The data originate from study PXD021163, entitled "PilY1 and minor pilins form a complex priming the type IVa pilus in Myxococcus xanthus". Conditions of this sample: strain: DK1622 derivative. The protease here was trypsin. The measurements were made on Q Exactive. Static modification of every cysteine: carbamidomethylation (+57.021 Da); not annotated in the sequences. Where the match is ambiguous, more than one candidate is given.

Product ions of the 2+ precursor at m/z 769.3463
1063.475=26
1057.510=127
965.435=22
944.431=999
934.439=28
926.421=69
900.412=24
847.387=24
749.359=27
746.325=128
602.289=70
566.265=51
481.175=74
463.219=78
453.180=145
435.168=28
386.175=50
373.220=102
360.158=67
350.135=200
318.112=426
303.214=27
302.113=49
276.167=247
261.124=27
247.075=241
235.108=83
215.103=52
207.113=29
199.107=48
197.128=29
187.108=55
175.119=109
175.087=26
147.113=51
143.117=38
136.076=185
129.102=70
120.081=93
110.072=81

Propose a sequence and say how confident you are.
1. MDAYLPTPEEDTR, 99%

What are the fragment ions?
immonium Y 136.076, y1+ 175.119, int(PT) 199.107, int(AY-CO) 207.113, int(AY) 235.108, b2+ 247.075, y2+ 276.167, b3+ 318.112, int(DAY) 350.135, a4+ 453.180, int(DAYL) 463.219, b4+ 481.175, y6+ 746.325, y7+ 847.387, y8-H2O+ 926.421, y8+ 944.431, y9+ 1057.510

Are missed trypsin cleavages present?
None were missed.